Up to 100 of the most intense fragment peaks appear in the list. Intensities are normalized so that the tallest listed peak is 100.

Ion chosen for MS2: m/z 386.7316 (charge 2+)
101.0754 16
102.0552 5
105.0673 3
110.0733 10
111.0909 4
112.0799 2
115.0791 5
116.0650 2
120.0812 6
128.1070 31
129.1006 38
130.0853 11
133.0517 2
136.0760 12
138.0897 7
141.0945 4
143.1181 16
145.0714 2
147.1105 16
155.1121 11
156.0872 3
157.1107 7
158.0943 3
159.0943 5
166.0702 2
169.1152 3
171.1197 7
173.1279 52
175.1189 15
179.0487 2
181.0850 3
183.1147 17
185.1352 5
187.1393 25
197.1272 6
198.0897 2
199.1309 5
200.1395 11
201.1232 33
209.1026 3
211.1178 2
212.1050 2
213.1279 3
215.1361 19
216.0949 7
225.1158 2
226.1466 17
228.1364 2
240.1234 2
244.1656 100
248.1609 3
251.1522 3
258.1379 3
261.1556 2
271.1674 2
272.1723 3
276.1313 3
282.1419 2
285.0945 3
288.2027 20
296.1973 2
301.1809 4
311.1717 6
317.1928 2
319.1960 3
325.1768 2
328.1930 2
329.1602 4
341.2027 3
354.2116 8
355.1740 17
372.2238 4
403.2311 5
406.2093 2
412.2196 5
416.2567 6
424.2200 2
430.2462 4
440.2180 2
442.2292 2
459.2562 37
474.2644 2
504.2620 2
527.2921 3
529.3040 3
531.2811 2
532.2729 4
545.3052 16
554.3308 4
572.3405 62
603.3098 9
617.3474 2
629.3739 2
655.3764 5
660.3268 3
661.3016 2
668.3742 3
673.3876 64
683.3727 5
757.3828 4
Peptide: VTLSQPK
Reliability: 99%
Mods: none
Molecular formula: C34H61N9O11
Monoisotopic mass: 771.4491 Da
Intensity explained: 49%
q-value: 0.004
Specificity: one end was not made by the enzyme
Annotated peaks:
- 129.1006: y1-H2O
- 130.0853: y1-NH3
- 147.1105: y1
- 173.1279: a2
- 183.1147: b2-H2O
- 201.1232: b2
- 244.1656: y2
- 296.1973: b3-H2O
- 328.1930: y6-H2O++
- 354.2116: y3-H2O
- 372.2238: y3
- 442.2292: y4-NH3
- 459.2562: y4
- 554.3308: y5-H2O
- 572.3405: y5
- 655.3764: y6-H2O
- 673.3876: y6

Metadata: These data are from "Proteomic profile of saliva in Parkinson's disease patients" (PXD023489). The sample is from Homo sapiens. The sample: material: saliva. Proteolysis was carried out with trypsin. The data come from Q Exactive.